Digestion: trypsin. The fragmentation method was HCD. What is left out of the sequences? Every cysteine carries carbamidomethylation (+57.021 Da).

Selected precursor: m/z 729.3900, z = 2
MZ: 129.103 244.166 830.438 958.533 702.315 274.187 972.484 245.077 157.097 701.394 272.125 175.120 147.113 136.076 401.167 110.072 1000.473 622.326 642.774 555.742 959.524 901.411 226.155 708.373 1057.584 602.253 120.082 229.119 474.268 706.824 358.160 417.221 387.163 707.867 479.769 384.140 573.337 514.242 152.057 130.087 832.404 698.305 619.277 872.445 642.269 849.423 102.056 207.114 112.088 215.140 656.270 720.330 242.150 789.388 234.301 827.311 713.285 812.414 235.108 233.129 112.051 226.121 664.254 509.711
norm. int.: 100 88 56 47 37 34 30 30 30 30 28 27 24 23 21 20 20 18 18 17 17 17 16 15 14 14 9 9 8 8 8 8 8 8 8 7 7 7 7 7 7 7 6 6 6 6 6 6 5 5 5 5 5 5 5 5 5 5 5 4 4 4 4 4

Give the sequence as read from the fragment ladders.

Taking the precursor at m/z 729.3900 with its charge of 2+, we get a neutral mass of 1456.765 Da.

y ladder from the C-terminus, baseline water + proton = 19.018:
y1 175.120: +156.102 = R
y2 274.187: +99.067 = V
y4 474.268: +200.081 = possibly A + E (order not shown)
y5 573.337: +99.069 = V
y6 701.394: +128.057 = Q
y7 830.438: +129.044 = E
y8 958.533: +128.095 = K
Last y ion to whole peptide (MH+): 499.24 = a gap, left open

b-ion ladder, read starting at the N-terminus, from a single proton (1.007):
b 157.097: +156.090 = possibly R, or G + V (order not shown)
b 272.125: +115.028 = D
b 401.167: +129.042 = E

Given the precursor mass, the b ion at 401.167 and the y ion at 958.533 break bonds that are 99.08 apart: V

The steps fix (156.090 Da)DEVKEQV(200.081 Da)VR, where a mass stands for residues that they leave open.

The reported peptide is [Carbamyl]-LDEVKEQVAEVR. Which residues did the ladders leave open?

156.090: [Carbamyl]-L, 156.090 by calculation
200.081: AE, 200.080 by calculation
Peptide mass: 1456.752 Da (calculated).

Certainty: 0.90
Ions assigned: 175.12 -> y1; 274.19 -> y2; 474.27 -> y4; 573.34 -> y5; 701.39 -> y6; 830.44 -> y7; 958.53 -> y8; 479.77 -> y8²⁺; 157.10 -> b1; 272.13 -> b2; 401.17 -> b3; 129.10 -> a1; 229.12 -> EV internal; 245.08 -> DE internal; 102.06 -> Imm-E; 112.09 -> Imm-R-NH3